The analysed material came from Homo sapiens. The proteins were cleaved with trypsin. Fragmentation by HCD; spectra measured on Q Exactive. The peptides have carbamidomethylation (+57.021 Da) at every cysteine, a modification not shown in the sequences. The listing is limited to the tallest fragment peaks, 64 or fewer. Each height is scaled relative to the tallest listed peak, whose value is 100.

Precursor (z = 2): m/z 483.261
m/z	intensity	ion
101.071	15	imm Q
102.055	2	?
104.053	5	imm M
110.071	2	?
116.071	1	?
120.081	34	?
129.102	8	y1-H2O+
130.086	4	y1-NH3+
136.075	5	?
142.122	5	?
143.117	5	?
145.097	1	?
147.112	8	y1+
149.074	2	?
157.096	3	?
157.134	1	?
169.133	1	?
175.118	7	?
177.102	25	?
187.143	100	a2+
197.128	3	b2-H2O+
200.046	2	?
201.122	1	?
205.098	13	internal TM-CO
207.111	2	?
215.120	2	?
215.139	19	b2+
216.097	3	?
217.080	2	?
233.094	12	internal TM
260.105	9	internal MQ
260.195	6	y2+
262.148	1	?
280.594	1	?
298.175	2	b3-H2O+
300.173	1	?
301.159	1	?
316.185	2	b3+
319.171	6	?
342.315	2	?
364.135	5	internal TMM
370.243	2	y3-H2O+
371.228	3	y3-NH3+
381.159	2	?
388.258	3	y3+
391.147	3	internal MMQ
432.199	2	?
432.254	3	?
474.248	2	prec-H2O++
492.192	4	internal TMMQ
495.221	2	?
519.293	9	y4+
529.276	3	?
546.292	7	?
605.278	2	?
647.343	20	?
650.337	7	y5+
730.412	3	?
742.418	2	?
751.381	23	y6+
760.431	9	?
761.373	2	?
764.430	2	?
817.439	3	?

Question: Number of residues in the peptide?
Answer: Length: 8 residues.

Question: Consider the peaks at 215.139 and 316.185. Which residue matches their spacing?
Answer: Observed 101.046, residue mass 101.048, matched to threonine (T).

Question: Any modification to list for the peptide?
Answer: No reportable modification.

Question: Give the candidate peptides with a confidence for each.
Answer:
1) TLTMMQLK 99%

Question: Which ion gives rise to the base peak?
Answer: Assignment for m/z 187.143: a2+, i.e. the first 2 residues (TL), charge 1+, minus CO.

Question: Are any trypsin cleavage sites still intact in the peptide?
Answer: There are none.

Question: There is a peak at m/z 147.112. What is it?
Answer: m/z 147.112 represents y1+, namely the last residue (K), charge 1+.